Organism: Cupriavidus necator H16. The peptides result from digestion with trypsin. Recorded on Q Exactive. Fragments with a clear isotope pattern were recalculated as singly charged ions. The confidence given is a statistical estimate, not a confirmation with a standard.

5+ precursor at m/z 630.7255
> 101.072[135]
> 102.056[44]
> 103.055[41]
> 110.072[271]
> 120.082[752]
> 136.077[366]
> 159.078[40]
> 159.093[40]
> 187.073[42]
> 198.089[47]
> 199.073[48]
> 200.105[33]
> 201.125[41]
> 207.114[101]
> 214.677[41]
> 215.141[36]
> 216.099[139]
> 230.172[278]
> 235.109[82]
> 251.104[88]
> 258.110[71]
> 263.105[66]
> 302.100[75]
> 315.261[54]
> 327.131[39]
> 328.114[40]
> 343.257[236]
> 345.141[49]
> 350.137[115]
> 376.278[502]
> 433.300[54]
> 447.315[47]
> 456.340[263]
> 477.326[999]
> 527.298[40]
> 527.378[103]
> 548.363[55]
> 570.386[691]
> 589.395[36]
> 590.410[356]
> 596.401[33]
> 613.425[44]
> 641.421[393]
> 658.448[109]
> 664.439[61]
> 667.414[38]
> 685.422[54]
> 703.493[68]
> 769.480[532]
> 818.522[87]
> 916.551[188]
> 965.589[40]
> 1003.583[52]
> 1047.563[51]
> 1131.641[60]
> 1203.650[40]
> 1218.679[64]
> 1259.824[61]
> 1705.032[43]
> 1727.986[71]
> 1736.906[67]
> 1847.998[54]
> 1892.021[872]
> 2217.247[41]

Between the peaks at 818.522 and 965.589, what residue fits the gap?
The gap amounts to 147.067; the matching residue is phenylalanine (F) at residue mass 147.068.

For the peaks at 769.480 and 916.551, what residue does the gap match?
Delta = 147.071; match: phenylalanine (F) (residue mass 147.068).

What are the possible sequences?
[TMT6plex]-LINAQFSQSQESAADDYSFDLLTK[TMT6plex]
Estimated probability: 0.99
Next best: none in contention

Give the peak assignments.
ion	m/z
immonium Q	101.07
immonium E	102.06
immonium F	120.08
immonium Y	136.08
int SA	159.08
int AD	187.07
int SQ-H2O	198.09
int AQ	200.11
int FS-CO	207.11
int LT	215.14
int SQ	216.10
whole tag	230.17
int FS	235.11
int YS	251.10
int QE	258.11
int FD	263.11
int ADD	302.10
a1	315.26
int SQE-H2O	327.13
b1	343.26
int SQE	345.14
int SFD	350.14
y1	376.28
b2	456.34
y2	477.33
b3	570.39
y3	590.41
a4	613.43
b4	641.42
y4	703.49
b5	769.48
y5	818.52
b6	916.55
y6	965.59
b7	1003.58
b8	1131.64
b9	1218.68